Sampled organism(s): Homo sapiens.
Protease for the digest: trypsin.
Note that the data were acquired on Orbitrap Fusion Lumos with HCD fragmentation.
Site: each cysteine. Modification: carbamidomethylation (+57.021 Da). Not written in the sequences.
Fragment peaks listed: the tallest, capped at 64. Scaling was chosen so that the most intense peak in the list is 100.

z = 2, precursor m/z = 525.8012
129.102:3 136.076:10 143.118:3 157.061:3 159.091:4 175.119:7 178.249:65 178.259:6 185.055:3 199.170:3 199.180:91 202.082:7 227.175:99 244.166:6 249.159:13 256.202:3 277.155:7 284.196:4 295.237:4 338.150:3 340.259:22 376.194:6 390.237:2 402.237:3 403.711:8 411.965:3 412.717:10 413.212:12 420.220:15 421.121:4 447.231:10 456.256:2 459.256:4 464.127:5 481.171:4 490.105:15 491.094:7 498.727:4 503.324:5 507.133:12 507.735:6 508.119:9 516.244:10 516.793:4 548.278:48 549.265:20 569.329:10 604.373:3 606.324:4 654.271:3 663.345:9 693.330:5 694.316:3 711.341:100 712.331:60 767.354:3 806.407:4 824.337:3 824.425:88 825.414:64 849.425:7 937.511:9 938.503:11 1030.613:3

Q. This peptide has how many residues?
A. A total of 10 residues.

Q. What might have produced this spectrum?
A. LLIYGASSRA (0.99)

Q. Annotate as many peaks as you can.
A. imm Y = 136.076; a(2) = 199.180; b(2) = 227.175; internal IY-CO = 249.159; internal IY = 277.155; b(3) = 340.259; internal LIY = 390.237; y(8)-H2O²⁺ = 403.711; y(8)²⁺ = 412.717; y(4) = 420.220; b(4) = 503.324; parent-H2O²⁺ = 516.793; y(6) = 548.278; y(7)-H2O = 693.330; y(7)-NH3 = 694.316; y(7) = 711.341; y(8) = 824.425; y(9) = 937.511

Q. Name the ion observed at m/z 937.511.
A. m/z 937.511 is due to y(9), that is, the last 9 residues (LIYGASSRA), charge 1+.

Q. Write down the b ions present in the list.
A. b2, b3 and b4.

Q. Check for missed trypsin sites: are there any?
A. The count is 1, after R9.

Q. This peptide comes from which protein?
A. Immunoglobulin kappa variable 3-20 (IGKV3-20, P01619), residues 67 to 76.